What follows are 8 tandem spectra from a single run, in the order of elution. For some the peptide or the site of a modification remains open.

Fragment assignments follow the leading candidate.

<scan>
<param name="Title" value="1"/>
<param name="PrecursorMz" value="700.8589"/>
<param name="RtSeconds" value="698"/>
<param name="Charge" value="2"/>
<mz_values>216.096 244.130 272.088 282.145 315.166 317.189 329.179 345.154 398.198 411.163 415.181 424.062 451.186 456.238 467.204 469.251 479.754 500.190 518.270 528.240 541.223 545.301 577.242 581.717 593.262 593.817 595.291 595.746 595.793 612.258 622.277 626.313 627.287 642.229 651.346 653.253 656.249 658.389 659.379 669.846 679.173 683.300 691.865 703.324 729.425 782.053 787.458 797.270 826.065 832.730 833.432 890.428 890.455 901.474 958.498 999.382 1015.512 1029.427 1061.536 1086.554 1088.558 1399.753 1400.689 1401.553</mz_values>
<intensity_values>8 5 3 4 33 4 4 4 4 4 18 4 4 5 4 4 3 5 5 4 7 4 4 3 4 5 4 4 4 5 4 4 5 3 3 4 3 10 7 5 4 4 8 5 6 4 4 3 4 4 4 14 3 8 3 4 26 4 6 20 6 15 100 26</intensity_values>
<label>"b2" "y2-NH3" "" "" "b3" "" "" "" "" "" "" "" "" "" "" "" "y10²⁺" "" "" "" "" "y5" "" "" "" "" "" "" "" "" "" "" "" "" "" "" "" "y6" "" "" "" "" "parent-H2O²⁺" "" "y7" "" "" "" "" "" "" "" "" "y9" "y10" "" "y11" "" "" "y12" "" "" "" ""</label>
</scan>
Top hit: TNVAGGN(+0.98)GAIGNLNK [95%]
Calculated mass: 1399.7056 Da; Precursor mass error: -1.6 ppm; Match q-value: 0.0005; Taxon: Akkermansia muciniphila; Precursor neutral mass: 1399.703 Da; Residues the ladder does not order: T1-N2, N7-G8, G11-K15

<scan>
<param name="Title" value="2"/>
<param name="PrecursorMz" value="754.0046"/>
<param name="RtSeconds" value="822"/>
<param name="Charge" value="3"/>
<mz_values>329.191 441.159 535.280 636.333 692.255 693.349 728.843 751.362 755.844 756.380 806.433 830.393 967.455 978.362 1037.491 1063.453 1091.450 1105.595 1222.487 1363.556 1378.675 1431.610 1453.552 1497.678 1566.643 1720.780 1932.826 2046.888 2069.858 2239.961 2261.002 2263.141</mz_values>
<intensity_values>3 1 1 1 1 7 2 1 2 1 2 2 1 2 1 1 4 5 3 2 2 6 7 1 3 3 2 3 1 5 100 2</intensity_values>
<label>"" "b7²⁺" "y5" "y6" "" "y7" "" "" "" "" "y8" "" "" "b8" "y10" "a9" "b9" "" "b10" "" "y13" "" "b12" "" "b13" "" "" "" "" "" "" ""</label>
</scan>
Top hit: TGHHC(+57.02)C(+57.02)QPLMC(+57.02)ALGTTGTTR at M+1 [90%]
Calculated mass: 2257.9813 Da; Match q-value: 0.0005; Taxon: Akkermansia muciniphila; Precursor neutral mass: 2258.992 Da (M+1 peak); Residues the ladder does not order: T1-Q7, C11-A12, T16-R20

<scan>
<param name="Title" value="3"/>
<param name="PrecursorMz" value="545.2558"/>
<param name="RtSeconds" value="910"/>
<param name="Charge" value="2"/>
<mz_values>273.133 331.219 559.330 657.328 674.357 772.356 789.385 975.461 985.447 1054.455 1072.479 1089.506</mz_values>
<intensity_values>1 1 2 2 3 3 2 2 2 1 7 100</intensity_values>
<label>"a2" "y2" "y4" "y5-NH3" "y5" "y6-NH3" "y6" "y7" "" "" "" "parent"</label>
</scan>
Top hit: NWDDVERR [90%]
Calculated mass: 1088.4999 Da; Precursor mass error: -2.6 ppm; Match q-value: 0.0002; Taxon: Akkermansia muciniphila; Precursor neutral mass: 1088.497 Da; Residues the ladder does not order: V5-E6

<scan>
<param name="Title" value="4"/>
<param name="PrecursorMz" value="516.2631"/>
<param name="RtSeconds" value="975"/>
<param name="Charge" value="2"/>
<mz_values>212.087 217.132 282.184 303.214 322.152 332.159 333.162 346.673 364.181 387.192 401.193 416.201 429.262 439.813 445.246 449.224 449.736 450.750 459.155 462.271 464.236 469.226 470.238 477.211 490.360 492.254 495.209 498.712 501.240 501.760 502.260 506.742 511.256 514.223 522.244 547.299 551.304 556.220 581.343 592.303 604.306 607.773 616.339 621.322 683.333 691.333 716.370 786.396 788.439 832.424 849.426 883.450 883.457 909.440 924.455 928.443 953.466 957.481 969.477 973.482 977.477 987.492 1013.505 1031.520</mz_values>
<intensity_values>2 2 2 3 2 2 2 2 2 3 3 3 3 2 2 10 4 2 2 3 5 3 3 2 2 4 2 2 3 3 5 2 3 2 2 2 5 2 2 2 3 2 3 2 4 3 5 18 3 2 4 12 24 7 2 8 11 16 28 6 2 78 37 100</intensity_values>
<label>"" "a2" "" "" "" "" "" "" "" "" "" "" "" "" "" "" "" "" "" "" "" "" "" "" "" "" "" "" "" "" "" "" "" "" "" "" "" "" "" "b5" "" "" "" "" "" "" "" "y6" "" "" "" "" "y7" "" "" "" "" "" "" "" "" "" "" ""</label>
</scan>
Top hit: FPAYLYEK at M+1 [30%]
Precursor neutral mass: 1030.512 Da (M+1 peak)

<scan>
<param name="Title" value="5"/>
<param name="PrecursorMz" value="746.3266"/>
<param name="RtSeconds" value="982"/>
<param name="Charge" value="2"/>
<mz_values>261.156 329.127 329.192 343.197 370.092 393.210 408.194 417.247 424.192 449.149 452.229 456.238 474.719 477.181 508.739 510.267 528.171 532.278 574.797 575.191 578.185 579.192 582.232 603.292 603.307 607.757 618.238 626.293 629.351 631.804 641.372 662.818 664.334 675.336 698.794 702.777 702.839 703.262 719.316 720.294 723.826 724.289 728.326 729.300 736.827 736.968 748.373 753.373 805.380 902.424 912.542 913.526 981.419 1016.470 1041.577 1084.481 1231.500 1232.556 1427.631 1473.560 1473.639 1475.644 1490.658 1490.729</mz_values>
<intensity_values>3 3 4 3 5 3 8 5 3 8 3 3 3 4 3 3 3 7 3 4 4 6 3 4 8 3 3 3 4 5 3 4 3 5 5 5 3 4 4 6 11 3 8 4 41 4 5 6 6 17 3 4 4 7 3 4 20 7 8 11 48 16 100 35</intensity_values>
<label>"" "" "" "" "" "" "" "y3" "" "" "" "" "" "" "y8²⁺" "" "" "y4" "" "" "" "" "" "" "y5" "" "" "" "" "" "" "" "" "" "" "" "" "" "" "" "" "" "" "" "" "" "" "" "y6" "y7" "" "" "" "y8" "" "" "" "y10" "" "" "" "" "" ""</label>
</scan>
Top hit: QMTDNPW(+15.99)ADIER [40%]
Precursor neutral mass: 1490.639 Da

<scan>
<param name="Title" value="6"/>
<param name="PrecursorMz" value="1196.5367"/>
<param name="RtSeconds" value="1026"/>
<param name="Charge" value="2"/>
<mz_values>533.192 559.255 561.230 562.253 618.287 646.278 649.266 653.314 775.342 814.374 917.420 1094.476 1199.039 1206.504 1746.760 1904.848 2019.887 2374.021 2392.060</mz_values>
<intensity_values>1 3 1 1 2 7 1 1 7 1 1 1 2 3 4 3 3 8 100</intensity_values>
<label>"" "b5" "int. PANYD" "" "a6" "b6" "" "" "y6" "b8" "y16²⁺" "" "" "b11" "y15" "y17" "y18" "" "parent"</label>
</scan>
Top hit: MQIDASPANYDPNSIGNNW(+31.99)PR [35%]
Precursor neutral mass: 2391.059 Da

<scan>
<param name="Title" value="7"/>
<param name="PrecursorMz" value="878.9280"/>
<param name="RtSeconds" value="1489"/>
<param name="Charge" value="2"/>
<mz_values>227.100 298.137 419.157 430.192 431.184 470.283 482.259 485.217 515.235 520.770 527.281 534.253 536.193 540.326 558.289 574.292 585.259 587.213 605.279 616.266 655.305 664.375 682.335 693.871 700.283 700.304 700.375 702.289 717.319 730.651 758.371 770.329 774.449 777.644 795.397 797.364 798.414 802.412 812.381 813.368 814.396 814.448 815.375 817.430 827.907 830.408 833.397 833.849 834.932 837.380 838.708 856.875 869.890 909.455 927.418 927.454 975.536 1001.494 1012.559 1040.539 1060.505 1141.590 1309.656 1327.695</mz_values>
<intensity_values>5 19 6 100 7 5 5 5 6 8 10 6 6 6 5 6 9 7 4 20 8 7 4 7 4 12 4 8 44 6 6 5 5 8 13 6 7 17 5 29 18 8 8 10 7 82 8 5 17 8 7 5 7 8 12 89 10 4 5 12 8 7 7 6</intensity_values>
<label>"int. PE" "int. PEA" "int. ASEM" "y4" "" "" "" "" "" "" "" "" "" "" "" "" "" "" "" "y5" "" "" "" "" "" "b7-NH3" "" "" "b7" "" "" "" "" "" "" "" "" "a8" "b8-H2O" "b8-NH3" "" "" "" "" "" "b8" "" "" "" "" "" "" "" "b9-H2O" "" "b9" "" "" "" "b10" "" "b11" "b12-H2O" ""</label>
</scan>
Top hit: LNAASEMIPITWPEAN [75%]
Precursor neutral mass: 1755.841 Da

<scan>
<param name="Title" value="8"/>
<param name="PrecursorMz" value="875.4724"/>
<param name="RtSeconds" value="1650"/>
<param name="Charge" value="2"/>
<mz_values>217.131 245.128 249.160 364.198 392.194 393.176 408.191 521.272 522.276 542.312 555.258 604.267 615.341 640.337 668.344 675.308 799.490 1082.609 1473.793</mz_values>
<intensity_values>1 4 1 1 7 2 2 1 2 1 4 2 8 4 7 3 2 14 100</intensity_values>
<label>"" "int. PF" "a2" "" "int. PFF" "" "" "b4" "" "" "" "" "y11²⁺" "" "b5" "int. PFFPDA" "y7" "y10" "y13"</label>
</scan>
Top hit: YIPFFPDAPLTVLEK [90%]
Calculated mass: 1748.9389 Da; Precursor mass error: -4.9 ppm; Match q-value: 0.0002; Taxon: Akkermansia muciniphila; Precursor neutral mass: 1748.930 Da; Residues the ladder does not order: Y1-I2, P3-F4, P6-A8, P9-K15

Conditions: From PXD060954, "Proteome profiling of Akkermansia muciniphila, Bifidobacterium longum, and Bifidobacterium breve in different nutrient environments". The biological material was derived from Akkermansia muciniphila ATCC BAA-835. Experimental condition: strain: ATCC BAA-835; treatment: monoculture; medium: BHI base medium; material: cell pellet; time: 24 h. Protease used: trypsin. Note that the instrument was timsTOF Pro.